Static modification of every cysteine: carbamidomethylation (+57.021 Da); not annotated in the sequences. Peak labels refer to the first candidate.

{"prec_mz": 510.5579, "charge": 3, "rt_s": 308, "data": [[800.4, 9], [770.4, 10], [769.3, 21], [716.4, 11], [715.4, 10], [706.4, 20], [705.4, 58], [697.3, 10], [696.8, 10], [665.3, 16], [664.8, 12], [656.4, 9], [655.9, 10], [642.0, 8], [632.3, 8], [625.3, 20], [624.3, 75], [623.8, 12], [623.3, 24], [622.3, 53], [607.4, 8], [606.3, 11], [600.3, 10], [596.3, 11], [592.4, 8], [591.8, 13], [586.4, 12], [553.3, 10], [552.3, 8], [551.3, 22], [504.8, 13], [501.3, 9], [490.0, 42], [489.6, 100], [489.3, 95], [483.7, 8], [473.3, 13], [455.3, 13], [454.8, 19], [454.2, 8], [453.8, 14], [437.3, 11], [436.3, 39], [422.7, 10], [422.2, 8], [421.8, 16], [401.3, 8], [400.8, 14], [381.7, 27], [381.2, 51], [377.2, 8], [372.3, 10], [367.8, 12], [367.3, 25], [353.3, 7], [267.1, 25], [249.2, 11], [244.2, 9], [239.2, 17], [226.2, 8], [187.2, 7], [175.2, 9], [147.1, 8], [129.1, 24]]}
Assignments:
175.2  y1 +R
436.3  y4 +GFG
551.3  y5 +D
622.3  y6 +A
769.3  y7 +M[Oxidation]
453.8  y8(2+) +H
489.6  y9(2+) +A
632.3  y12(2+) +QSA
696.8  y13(2+) +E
267.1  b2 +HE
553.3  b5 +QSA
624.3  b6 +A
381.2  b7(2+) +H
454.8  b8(2+) +M[Oxidation]
249.2  b2-H2O
606.3  b6-H2O
372.3  b7-H2O(2+)
367.3  a3
596.3  a6
504.8  prec-H2O(3+)
437.3  y4 iso1
552.3  y5 iso1
623.3  y6 iso1
625.3  b6 iso1
770.4  y7 iso1
Peptide: HEQSAAHM[Oxidation]ADGFGR
Reliability: almost certain
Modified residues: oxidation on M8
Elemental formula: C62H92N22O22S
Precursor mass error: +2.7 ppm
Matched intensity: 50%
Bonds covered: 9 of 13
Protein: Acetolactate synthase (Nmar_1072, A9A4J0)
Measured neutral mass: 1528.652 Da
Residues whose order the peaks leave open: Q3-A5, G11-G13

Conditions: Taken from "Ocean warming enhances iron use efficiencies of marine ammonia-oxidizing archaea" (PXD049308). The sample derives from Nitrosopumilus maritimus SCM1. Digest: trypsin. The mass spectrometer was Orbitrap Fusion. The fragment scans are low resolution (about ±0.5 m/z).